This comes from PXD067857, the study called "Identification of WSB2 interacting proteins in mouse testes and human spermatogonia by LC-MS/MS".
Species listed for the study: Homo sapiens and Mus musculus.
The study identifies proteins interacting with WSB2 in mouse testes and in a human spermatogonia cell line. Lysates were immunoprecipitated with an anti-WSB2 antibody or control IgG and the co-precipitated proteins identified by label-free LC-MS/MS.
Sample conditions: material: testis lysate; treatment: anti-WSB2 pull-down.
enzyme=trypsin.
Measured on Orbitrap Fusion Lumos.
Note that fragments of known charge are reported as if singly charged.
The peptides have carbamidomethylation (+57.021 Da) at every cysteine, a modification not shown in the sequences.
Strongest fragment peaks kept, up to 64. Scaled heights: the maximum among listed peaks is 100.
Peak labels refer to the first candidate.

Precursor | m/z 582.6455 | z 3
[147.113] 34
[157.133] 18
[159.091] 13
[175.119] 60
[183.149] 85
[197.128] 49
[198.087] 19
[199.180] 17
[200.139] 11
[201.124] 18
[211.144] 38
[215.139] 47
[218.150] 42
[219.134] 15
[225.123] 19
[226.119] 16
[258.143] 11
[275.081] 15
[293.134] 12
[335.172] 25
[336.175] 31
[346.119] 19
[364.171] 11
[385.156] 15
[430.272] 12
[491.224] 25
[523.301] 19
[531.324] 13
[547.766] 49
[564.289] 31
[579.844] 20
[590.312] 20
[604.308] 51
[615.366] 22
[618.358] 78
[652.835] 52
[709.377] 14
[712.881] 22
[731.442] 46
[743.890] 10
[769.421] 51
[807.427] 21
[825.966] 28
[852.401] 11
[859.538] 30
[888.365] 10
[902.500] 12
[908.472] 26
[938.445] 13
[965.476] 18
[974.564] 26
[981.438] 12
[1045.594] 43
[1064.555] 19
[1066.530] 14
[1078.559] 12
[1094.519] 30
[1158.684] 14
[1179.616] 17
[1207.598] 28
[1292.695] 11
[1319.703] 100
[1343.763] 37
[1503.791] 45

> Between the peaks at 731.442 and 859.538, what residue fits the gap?
Taking the difference yields 128.096, in agreement with lysine (K), residue mass 128.095.

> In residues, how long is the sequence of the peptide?
15 residues.

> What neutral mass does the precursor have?
Take the m/z, subtract 1.00728, multiply what remains by 3, and you get 1744.915 Da.

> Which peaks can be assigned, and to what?
175.119	y1 +R
531.324	y4 +LKD
618.358	y5 +S
731.442	y6 +I
859.538	y7 +K
430.272	y7 2+
974.564	y8 +D
1045.594	y9 +A
523.301	y9 2+
1158.684	y10 +L
579.844	y10 2+
615.366	y11 2+ +A
1343.763	y12 +N
1503.791	y13 +C
743.890	y13-NH3 2+
225.123	b2-H2O
385.156	b3-H2O
215.139	a2
346.119	internal CNA

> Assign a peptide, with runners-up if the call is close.
1. ELCNALADKISLKDR: very strong, 99%

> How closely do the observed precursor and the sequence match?
Calculated m/z 582.6453 implies an error of +0.3 ppm.

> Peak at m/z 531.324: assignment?
m/z 531.324 represents y4, namely the last 4 residues (LKDR), charge 1+.